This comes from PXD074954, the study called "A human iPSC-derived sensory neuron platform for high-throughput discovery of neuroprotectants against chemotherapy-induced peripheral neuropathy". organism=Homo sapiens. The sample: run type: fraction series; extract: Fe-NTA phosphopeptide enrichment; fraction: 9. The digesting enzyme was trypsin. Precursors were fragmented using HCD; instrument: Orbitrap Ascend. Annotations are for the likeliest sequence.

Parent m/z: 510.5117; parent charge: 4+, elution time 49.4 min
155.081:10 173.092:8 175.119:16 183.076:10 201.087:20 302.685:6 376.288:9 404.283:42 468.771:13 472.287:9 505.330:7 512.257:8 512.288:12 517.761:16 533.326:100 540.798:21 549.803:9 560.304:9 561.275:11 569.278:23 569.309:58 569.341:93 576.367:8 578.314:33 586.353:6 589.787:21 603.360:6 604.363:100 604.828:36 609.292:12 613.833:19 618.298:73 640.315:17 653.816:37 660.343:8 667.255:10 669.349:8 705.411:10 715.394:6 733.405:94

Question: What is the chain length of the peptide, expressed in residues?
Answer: 17 amino acid residues.

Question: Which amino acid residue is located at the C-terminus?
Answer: It is arginine (R).

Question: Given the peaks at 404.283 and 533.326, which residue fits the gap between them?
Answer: gap=129.043; residue=glutamate (E); residue mass=129.043

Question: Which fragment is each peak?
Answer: y1 +R = 175.119, y4 +PLS = 472.287, y5 +P = 569.341, y9²⁺ = 517.761, y10²⁺ +S = 561.275, y11²⁺ +G = 589.787, y12²⁺ +G = 618.298, y13²⁺ +A = 653.816, b1 +(tmtpro)-V = 404.283, b2 +E = 533.326, b3 +A = 604.363, b4 +E = 733.405, y9-H3PO4²⁺ = 468.771, y10-H3PO4²⁺ = 512.288, y11-H3PO4²⁺ = 540.798, y12-H3PO4²⁺ = 569.309, y12-H2O²⁺ = 609.292, y13-H3PO4²⁺ = 604.828, y14-H3PO4²⁺ = 669.349, b3-H2O = 586.353, b4-H2O = 715.394, a1 = 376.288, a2 = 505.330, a3 = 576.367, a4 = 705.411, int(EA-CO) = 173.092, int(EA-H2O) = 183.076, int(EA) = 201.087

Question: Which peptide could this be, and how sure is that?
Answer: (tmtpro)-VEAEAGGSGART(ph)PPLSR
Match confidence: near certain, 98%